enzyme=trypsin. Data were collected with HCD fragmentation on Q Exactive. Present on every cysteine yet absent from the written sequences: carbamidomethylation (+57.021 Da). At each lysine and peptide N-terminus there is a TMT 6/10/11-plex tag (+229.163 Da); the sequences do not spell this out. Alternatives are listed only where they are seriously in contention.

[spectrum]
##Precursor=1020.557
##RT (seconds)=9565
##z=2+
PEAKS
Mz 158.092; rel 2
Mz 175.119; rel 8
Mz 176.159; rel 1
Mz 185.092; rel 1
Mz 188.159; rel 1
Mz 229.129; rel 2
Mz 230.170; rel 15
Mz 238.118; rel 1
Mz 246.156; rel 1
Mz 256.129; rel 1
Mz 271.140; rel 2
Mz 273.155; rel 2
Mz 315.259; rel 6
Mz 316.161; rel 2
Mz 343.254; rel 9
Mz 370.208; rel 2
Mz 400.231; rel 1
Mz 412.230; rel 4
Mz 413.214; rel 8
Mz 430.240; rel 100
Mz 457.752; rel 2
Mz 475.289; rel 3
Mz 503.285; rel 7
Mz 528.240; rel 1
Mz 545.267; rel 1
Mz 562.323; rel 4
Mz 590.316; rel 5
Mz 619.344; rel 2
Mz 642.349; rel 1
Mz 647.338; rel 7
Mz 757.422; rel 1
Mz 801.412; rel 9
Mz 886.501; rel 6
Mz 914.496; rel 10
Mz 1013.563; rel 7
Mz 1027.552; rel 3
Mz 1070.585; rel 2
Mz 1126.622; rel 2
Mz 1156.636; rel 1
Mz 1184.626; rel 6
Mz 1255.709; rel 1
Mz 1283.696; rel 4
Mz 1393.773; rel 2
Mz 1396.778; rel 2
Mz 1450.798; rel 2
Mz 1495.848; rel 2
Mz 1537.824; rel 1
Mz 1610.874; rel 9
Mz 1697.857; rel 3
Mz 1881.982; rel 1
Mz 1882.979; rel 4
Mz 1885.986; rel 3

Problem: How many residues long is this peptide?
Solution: 18 residues.

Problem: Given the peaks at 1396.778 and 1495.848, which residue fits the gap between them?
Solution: It works out to 99.070, which fits valine (V) (residue mass 99.068).

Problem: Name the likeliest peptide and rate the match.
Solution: LCSGPGIVGNVLVDPSAR [confident, 99%]

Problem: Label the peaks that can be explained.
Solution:
430.240  y4
230.170  tag ion
914.496  b7
801.412  b6
343.254  b1
1610.874  b14
175.119  y1
413.214  y4-NH3
647.338  b4
503.285  b2
1013.563  b8
886.501  a7
315.259  a1
1184.626  b10
590.316  b3
412.230  y4-H2O
1283.696  b11
562.323  a3
475.289  a2
1697.857  y17
1027.552  y10
1126.622  y11
370.208  int(VGNV)
1396.778  b12
1450.798  y15
1393.773  y14
158.092  y1-NH3
271.140  int(VGN)
316.161  y3-NH3
1495.848  b13
229.129  y2-NH3
1070.585  b9
619.344  a4
1537.824  y16
528.240  y5-NH3
185.092  int(PS)
246.156  y2
757.422  y7
545.267  y5
1156.636  a10
1255.709  a11
256.129  int(PSA)
238.118  int(PSA-H2O)

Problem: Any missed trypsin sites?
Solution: Zero missed sites.